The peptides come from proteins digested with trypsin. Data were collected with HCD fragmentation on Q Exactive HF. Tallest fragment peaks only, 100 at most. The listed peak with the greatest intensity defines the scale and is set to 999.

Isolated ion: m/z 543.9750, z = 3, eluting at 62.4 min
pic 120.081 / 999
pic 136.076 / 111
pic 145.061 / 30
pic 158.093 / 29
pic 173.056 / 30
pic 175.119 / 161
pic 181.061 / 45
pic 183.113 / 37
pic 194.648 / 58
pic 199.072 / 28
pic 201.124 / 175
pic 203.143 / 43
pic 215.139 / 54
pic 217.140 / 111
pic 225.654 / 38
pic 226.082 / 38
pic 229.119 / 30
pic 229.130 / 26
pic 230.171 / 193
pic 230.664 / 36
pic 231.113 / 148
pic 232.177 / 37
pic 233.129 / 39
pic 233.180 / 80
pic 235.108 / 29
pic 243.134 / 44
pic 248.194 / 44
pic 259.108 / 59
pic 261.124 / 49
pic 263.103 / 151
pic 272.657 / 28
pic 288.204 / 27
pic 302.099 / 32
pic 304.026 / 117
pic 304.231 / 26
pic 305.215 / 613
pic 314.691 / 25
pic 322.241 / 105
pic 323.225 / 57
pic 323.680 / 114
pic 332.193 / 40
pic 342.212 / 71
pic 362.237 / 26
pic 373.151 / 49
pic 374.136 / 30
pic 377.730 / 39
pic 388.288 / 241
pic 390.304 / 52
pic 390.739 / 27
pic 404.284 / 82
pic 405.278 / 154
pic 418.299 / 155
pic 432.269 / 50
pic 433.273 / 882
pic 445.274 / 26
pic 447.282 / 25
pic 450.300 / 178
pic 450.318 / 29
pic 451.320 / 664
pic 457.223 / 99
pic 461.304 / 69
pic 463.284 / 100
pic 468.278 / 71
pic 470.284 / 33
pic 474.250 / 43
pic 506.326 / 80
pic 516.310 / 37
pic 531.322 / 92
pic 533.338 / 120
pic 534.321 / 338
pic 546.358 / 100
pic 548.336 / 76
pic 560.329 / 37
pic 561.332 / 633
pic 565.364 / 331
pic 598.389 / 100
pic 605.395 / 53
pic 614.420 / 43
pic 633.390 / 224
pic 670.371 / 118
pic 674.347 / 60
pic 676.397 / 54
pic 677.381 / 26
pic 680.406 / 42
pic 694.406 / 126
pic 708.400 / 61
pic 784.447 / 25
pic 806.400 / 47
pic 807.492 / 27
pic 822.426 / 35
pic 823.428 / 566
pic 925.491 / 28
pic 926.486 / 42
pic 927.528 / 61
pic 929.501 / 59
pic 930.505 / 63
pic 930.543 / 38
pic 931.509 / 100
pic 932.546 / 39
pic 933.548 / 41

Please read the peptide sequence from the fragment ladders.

For the precursor at m/z 543.9750 in charge state 3+, the neutral mass is 1628.903 Da.

Beginning at water plus a proton (19.018), read the y ions from the C-terminus:
y1 451.320: +432.302 = K(+304.21)
y2 565.364: +114.044 = N
y3 694.406: +129.042 = E
y4 807.492: +113.086 = L/I
From the final y ion to the whole peptide (MH+): 822.42 = a gap that this step does not resolve

We read the b series from the N-terminus, starting from a proton (1.007):
b1 433.273: +432.266 = Q with the terminal +304.21
b2 561.332: +128.059 = Q
b3 708.400: +147.068 = F
b4 823.428: +115.028 = D

The peptide that matches is (tmtpro)-QQFDLENK(tmtpro), with a calculated mass of 1628.902 Da. The steps do not tell L from I, so the letters chosen there are not shown by the ladders.

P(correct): 0.99
Labelled peaks: 120.081 is imm. F; 201.124 is int(DL-CO); 215.139 is int(LE-CO); 229.119 is int(DL); 235.108 is int(FD-CO); 243.134 is int(LE); 263.103 is int(FD); 305.215 is tag ion; 405.278 is a1+; 433.273 is b1+; 451.320 is y1+; 533.338 is a2+; 548.336 is y2-NH3+; 561.332 is b2+; 565.364 is y2+; 676.397 is y3-H2O+; 677.381 is y3-NH3+; 680.406 is a3+; 694.406 is y3+; 708.400 is b3+; 806.400 is b4-NH3+; 807.492 is y4+; 823.428 is b4+